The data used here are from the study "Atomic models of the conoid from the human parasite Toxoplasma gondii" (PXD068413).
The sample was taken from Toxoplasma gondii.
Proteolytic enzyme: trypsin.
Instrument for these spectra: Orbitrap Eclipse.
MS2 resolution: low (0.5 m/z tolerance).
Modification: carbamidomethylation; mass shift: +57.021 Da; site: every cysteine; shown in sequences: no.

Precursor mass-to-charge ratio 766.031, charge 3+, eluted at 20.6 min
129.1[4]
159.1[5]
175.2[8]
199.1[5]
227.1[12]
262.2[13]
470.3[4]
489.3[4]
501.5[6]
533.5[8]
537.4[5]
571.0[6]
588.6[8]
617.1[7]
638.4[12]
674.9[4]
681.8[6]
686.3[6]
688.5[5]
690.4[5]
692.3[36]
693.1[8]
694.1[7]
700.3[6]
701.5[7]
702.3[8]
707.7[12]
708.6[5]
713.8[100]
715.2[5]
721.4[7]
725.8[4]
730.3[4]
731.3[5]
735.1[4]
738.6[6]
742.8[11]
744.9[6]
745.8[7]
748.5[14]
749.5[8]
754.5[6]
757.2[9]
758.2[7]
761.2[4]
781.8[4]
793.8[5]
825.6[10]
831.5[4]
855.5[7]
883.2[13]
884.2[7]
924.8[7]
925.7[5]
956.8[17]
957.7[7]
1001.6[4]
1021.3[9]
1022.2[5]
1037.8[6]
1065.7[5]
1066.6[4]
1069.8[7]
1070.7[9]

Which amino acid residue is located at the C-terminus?
R = arginine.

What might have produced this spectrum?
* ASPEFDAQKEQPLTHM(ox)ASHR, very strong, 99%

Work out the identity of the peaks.
713.8: y18+++
956.8: y16++
883.2: y15++
638.4: y16+++
742.8: y19+++
825.6: y14++
1021.3: y17++
533.5: y9++
175.2: y1
721.4: b13++
855.5: y7
700.3: b7-H2O
754.5: y6
1065.7: y9
159.1: b2
1066.6: y9 iso1
725.8: y12++
470.3: y4

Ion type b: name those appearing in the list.
b2 and b13.

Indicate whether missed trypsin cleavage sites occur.
1 skipped, after K9.